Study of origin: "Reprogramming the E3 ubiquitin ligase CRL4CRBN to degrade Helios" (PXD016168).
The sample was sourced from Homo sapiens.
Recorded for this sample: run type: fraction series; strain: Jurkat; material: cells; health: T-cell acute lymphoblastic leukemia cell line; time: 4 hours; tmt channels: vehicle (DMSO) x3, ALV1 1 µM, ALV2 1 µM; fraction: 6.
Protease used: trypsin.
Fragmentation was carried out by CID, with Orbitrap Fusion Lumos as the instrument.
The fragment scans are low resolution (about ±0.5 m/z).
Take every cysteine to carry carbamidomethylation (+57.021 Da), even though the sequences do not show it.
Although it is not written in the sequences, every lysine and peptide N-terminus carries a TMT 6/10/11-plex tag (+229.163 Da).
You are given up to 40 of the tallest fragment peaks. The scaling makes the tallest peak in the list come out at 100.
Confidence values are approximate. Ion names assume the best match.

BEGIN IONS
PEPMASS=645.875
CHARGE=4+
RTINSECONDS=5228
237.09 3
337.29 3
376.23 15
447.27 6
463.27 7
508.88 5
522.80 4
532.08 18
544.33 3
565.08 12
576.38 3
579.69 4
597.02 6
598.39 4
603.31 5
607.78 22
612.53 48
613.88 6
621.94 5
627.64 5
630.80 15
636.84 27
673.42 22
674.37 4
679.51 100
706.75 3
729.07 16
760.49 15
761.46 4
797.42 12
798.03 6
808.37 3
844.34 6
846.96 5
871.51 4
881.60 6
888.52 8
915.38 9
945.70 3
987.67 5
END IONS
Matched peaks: y1 +K = 376.23 | y2 +S = 463.27 | y3 +L = 576.38 | y4 +P = 673.42 | y4++ = 337.29 | y5 +S = 760.49 | y6 +Q = 888.52 | y7 +V = 987.67 | y9++ +VH = 612.53 | b5++ = 508.88 | b7++ +PE = 621.94 | b8++ +D = 679.51 | b9++ +V = 729.07 | b10++ +H = 797.42 | b10+++ = 532.08 | b11++ +V = 846.96 | b11+++ = 565.08 | b12+++ +Q = 607.78 | b13+++ +S = 636.84 | y6-NH3 = 871.51 | y9-H2O++ = 603.31 | y4 isotope = 674.37 | y5 isotope = 761.46
Interpretation: MLNAKPEDVHVQSPLSK (confidence 99%)
Mods: only the fixed ones; Molecular formula: C106[13C]12H197N26[15N]3O32S; Cleavages seen: 11 of 16; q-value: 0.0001; Source protein: Sentrin-specific protease 7 (SENP7, Q9BQF6); Residues: 34-50; Organism: Homo sapiens; Observed mass: 2579.471 Da